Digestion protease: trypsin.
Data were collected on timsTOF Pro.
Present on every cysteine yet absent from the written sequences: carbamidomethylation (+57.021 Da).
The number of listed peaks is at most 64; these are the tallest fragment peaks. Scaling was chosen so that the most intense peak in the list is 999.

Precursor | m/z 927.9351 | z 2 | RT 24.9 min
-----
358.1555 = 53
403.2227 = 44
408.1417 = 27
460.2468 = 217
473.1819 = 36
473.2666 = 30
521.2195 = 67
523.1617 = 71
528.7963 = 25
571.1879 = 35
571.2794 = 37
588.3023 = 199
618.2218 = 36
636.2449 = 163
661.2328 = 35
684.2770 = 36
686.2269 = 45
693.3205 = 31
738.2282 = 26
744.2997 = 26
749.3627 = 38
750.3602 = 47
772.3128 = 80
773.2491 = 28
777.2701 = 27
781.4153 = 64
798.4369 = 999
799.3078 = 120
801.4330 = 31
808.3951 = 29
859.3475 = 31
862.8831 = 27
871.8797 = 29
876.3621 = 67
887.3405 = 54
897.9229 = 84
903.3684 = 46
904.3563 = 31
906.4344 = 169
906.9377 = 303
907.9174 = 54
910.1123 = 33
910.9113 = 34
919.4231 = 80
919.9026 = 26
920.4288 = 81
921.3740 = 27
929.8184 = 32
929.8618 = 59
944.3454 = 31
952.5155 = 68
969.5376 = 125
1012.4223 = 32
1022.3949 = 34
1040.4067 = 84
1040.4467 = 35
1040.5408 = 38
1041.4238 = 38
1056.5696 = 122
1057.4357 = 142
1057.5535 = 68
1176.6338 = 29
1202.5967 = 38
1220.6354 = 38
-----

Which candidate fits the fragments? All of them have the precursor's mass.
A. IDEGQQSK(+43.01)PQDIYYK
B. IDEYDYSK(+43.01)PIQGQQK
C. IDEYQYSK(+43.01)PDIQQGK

B fits best.

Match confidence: 0.90
Fragment assignments:
mz,ion
358.1555,b3
403.2227,y3
460.2468,y4
521.2195,b4
523.1617,DEYD internal
571.2794,y5-NH3
588.3023,y5
636.2449,b5
749.3627,y12^2+
781.4153,y7-NH3
798.4369,y7
799.3078,b6
862.8831,y14-NH3^2+
919.4231,p-NH3^2+
952.5155,y8-NH3
969.5376,y8
1040.4067,b8-NH3
1056.5696,y9
1057.4357,b8
1202.5967,y10-NH3